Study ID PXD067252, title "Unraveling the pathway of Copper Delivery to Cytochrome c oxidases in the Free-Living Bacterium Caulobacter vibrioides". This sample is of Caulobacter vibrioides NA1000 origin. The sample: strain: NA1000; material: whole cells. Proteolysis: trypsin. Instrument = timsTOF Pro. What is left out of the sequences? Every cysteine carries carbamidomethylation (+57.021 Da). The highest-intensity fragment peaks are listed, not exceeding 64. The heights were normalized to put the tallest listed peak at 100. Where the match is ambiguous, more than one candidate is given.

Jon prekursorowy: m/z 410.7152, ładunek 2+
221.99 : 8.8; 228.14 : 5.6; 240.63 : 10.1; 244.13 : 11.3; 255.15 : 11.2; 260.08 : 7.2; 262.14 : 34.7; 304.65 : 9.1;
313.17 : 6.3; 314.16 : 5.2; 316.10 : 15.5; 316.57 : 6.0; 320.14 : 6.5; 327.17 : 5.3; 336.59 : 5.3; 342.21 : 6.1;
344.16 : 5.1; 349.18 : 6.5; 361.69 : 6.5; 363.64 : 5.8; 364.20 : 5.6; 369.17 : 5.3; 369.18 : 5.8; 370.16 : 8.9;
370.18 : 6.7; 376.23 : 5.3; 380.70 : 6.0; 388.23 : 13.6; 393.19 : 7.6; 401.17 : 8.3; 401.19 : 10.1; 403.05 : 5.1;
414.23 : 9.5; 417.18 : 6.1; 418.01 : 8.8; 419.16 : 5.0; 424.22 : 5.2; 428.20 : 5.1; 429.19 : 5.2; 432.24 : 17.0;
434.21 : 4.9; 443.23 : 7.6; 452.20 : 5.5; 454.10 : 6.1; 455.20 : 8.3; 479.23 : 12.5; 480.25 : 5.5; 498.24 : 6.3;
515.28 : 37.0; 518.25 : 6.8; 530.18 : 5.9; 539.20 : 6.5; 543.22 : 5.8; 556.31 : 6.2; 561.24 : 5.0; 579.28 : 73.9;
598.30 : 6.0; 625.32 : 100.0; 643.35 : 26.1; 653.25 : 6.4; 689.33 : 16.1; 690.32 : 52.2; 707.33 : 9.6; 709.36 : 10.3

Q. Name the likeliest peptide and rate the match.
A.
* LQM(ox)GLDK - confident, 99%

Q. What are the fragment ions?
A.
- 262.14: y2
- 432.24: y4
- 579.28: y5
- 707.33: y6
- 244.13: y2-H2O
- 414.23: y4-H2O
- 515.28: y5-CH4SO
- 643.35: y6-CH4SO
- 689.33: y6-H2O
- 690.32: y6-NH3
- 428.20: b4-H2O
- 429.19: b4-NH3

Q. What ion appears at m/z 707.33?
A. Ion y6 is the peak at m/z 707.33: the last 6 residues (QMGLDK), charge 1+.

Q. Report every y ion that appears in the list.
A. y2, y4, y5 and y6.

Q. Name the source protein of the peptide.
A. Enolase (eno, B8GW68), residues 322 to 328.

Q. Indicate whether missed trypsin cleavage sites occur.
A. No.